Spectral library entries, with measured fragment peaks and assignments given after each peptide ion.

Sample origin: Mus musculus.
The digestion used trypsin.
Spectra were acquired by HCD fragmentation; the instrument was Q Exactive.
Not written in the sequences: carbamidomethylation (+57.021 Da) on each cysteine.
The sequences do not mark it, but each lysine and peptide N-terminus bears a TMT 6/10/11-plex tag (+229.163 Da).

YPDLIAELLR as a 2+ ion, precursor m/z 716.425
102.055 : 0.02 "imm(E)"
112.087 : 0.02 "imm(R-NH3)"
115.087 : 0.02
116.071 : 0.03
136.076 : 0.01 "imm(Y)"
156.113 : 0.03
157.108 : 0.02 "y1-H2O"
158.093 : 0.06 "y1-NH3"
173.150 : 0.02
175.119 : 0.27 "y1"
175.157 : 0.02
176.160 : 0.05
185.092 : 0.02 "internal-PD-CO"
185.129 : 0.01 "internal-IA"
186.153 : 0.04
188.160 : 0.07
199.181 : 0.05 "internal-LI-CO"
201.087 : 0.05 "internal-AE"
213.087 : 0.09 "internal-PD"
215.139 : 0.01
227.176 : 0.03 "internal-LI"
229.167 : 0.01
229.187 : 0.01
230.170 : 1.00 "tag ion"
271.177 : 0.06 "y2-NH3"
288.203 : 0.03 "y2"
298.213 : 0.01 "internal-LIA"
314.171 : 0.06 "internal-IAE"
326.171 : 0.10 "internal-PDL"
365.239 : 0.27 "a1"
376.276 : 0.05
384.260 : 0.03 "y3-NH3"
393.233 : 0.28 "b1"
397.208 : 0.01
401.287 : 0.14 "y3"
411.260 : 0.03
416.244 : 0.03
427.255 : 0.03 "internal-LIAE"
439.255 : 0.04 "internal-PDLI"
451.762 : 0.03
482.298 : 0.01
487.308 : 0.02
505.319 : 0.03
510.294 : 0.02 "internal-PDLIA"
526.251 : 0.01
530.330 : 0.01 "y4"
540.341 : 0.01
601.367 : 0.03 "y5"
604.388 : 0.02
605.314 : 0.21 "b3"
621.325 : 0.01
639.334 : 0.04 "internal-PDLIAE"
714.451 : 0.02 "y6"
718.397 : 0.19 "b4"
752.419 : 0.02
803.486 : 0.01 "a5"
827.535 : 0.25 "y7"
831.482 : 0.08 "b5"
902.519 : 0.07 "b6"
942.566 : 0.02 "y8"
1003.569 : 0.02 "a7"
1022.593 : 0.01 "y9-NH3"
1031.562 : 0.09 "b7"
1039.615 : 0.22 "y9"
1144.642 : 0.02 "b8"
1202.679 : 0.03
1257.698 : 0.02
1259.699 : 0.01
1273.716 : 0.04
1274.717 : 0.09
Probability correct: 99%

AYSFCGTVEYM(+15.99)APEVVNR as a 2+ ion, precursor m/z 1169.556
111.092 : 0.02
112.087 : 0.02 "imm(R-NH3)"
116.071 : 0.03
120.081 : 0.03 "imm(F)"
136.076 : 0.07 "imm(Y)"
158.092 : 0.04 "y1-NH3"
173.149 : 0.02
175.119 : 0.20 "y1"
183.464 : 0.02
186.153 : 0.08
188.160 : 0.10
188.191 : 0.02
199.108 : 0.06 "internal-PE-CO"
204.501 : 0.02
208.233 : 0.02
225.087 : 0.03
227.102 : 0.21 "internal-PE"
230.170 : 1.00 "tag ion"
255.108 : 0.03
272.135 : 0.08 "y2-NH3"
273.212 : 0.36 "a1"
275.101 : 0.02
289.161 : 0.03 "y2"
300.205 : 0.03
301.097 : 0.02
301.207 : 0.73 "b1"
326.171 : 0.17 "internal-PEV"
342.886 : 0.02
376.276 : 0.03
388.230 : 0.08 "y3"
397.930 : 0.02
422.138 : 0.02
425.239 : 0.03 "internal-PEVV"
436.275 : 0.25 "a2"
464.271 : 0.41 "b2"
487.299 : 0.20 "y4"
508.739 : 0.03
523.308 : 0.13 "a3"
533.292 : 0.08 "b3-H2O"
535.271 : 0.03
549.268 : 0.04
551.302 : 0.28 "b3"
553.606 : 0.02
616.340 : 0.03 "y5"
653.366 : 0.03
670.372 : 0.07 "a4"
680.362 : 0.04 "b4-H2O"
696.367 : 0.04 "y6-NH3"
698.369 : 0.16 "b4"
709.398 : 0.02
711.378 : 0.11
713.393 : 0.19 "y6"
767.397 : 0.03 "y7-NH3"
768.955 : 0.12
784.428 : 0.10 "y7"
788.428 : 0.02
830.405 : 0.08 "a5"
858.399 : 0.13 "b5"
867.468 : 0.11 "y8-CH4SO"
906.790 : 0.02
915.420 : 0.08 "b6"
984.146 : 0.02
988.474 : 0.13 "a7"
998.457 : 0.04 "b7-H2O"
1016.467 : 0.14 "b7"
1030.528 : 0.14 "y9-CH4SO"
1091.420 : 0.02
1097.523 : 0.03 "b8-H2O"
1107.327 : 0.02
1115.539 : 0.09 "b8"
1137.556 : 0.19 "precursor-CH4SO++"
1159.573 : 0.06 "y10-CH4SO"
1244.577 : 0.10 "b9"
1258.636 : 0.08 "y11-CH4SO"
1379.636 : 0.04
1407.627 : 0.02
1416.706 : 0.08 "y13-CH4SO"
Probability correct: 99%